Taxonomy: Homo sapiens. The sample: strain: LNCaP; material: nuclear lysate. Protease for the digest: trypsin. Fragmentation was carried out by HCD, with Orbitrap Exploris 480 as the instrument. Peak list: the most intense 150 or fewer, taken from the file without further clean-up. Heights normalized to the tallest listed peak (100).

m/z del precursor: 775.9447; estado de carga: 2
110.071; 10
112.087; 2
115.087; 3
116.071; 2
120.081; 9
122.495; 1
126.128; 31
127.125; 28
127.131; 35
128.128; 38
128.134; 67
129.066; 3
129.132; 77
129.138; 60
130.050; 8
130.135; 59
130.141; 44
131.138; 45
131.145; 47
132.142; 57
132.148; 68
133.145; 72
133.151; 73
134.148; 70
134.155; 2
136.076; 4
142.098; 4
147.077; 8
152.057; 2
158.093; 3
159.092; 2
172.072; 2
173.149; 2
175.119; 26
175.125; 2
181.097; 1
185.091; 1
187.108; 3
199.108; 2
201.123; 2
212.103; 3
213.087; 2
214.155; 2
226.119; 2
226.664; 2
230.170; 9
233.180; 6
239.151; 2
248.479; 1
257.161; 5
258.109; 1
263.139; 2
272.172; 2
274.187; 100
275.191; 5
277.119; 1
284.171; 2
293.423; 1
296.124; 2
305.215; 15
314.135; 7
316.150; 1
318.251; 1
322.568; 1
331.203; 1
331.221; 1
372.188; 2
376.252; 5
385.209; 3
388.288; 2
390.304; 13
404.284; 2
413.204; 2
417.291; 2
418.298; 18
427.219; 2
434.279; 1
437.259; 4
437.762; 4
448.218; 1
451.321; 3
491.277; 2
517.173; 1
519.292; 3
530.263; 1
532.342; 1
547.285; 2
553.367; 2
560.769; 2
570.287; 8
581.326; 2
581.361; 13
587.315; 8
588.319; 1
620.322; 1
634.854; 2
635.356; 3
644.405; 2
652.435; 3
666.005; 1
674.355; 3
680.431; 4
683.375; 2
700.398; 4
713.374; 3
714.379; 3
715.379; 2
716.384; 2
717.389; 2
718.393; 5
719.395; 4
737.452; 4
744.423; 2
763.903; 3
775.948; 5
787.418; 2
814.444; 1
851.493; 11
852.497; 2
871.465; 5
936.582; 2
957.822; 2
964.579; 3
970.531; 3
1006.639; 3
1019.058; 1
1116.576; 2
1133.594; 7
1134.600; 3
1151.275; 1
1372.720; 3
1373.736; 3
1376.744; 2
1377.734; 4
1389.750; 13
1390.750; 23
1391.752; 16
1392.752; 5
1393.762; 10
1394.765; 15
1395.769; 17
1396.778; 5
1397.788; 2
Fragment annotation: [(112.087, "imm R-NH3"), (126.128, "reporter ion"), (127.125, "reporter ion"), (127.131, "reporter ion"), (128.128, "reporter ion"), (128.134, "reporter ion"), (129.132, "reporter ion"), (129.138, "reporter ion"), (130.135, "reporter ion"), (130.141, "reporter ion"), (131.138, "reporter ion"), (131.145, "reporter ion"), (132.142, "reporter ion"), (132.148, "reporter ion"), (133.145, "reporter ion"), (133.151, "reporter ion"), (134.148, "reporter ion"), (134.155, "reporter ion"), (136.076, "imm Y"), (158.093, "y1-NH3"), (172.072, "internal GN"), (175.119, "y1"), (181.097, "internal PT-H2O"), (199.108, "internal PT"), (257.161, "y2-NH3"), (263.139, "internal YV"), (274.187, "y2"), (275.191, "y2 M+1"), (296.124, "internal PTD-H2O"), (305.215, "whole tag"), (314.135, "internal PTD"), (316.150, "internal TDV"), (372.188, "y3-NH3"), (390.304, "a1"), (413.204, "internal PTDV"), (418.298, "b1"), (427.219, "internal LPTD"), (553.367, "a2"), (570.287, "y5-NH3"), (581.361, "b2"), (587.315, "y5"), (588.319, "y5 M+1"), (652.435, "a3"), (680.431, "b3"), (683.375, "y6-NH3"), (700.398, "y6"), (737.452, "b4"), (775.948, "precursor++"), (814.444, "y7"), (851.493, "b5"), (852.497, "b5 M+1"), (871.465, "y8"), (936.582, "a6"), (964.579, "b6"), (970.531, "y9"), (1116.576, "y10-NH3"), (1133.594, "y10"), (1134.600, "y10 M+1")]
Peptide candidates:
1. (tmtpro)-IYVGNLPTDVR (confidence 99%)
Elemental formula: C64[13C]7H116N16[15N]2O20 | Calculated mass: 1549.8789 Da | Explained intensity: 79% | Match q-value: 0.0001 | From protein: Serine/arginine-rich splicing factor 9 (SRSF9, Q13242) | Taxon: Homo sapiens | Measured neutral mass: 1549.875 Da | Stretches of unproven order: P7-D9